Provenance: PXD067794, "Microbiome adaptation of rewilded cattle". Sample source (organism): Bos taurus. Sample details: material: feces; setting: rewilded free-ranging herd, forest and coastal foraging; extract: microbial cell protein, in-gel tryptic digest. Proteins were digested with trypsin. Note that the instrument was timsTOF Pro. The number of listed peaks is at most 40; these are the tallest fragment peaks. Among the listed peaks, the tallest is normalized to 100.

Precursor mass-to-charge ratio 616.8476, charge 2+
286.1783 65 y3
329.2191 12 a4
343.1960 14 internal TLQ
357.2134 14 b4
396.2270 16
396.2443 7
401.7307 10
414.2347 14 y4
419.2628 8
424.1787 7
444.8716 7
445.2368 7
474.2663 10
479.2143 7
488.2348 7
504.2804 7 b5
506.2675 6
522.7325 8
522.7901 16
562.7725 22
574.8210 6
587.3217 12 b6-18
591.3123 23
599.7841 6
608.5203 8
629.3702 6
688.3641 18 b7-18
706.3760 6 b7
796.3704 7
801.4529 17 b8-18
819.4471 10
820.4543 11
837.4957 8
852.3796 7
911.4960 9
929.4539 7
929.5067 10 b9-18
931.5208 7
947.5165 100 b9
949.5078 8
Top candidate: VTGVFTTLQPLG [0.90]
Elemental formula: C57H93N13O17; Bonds covered: 5 of 11; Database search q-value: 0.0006; From protein: Fibronectin (FN1, P07589); Position in protein: 1079-1090; Organism: Bos taurus; Peptide ends: one end was not made by the enzyme